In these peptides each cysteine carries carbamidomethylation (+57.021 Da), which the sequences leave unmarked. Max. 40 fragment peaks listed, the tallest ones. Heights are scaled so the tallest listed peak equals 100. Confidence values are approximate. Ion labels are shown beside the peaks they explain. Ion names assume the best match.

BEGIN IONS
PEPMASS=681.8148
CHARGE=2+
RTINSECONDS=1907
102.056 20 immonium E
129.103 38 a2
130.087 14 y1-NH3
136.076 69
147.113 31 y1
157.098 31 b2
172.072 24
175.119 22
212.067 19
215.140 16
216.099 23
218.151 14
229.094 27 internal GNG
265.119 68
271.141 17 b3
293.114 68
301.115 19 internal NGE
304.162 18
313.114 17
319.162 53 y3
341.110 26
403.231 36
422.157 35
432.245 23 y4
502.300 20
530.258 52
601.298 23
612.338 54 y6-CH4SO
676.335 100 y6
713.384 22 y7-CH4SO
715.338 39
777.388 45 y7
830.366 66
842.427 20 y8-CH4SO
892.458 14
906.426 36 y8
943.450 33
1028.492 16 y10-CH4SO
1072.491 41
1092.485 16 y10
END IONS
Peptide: VGNGEETPM[Oxidation]IGDK [99%]
Modified residues: oxidation on M9 | Formula: C55H91N15O23S | Precursor error: +1.3 ppm | Share of listed intensity explained: 44% | Backbone bonds with an ion: 8 of 12 | From protein: Peptidyl-prolyl cis-trans isomerase FKBP5 (FKBP5, Q13451) | Residues the ladder does not order: V1-G2, G4-E5, P8-M9, G11-D12

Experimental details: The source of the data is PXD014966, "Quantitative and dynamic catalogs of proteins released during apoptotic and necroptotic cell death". The analysed material came from Homo sapiens. Recorded for this sample: time: 7 h; method: label-free. The proteins were cleaved with trypsin. The technique used to fragment the peptides was HCD.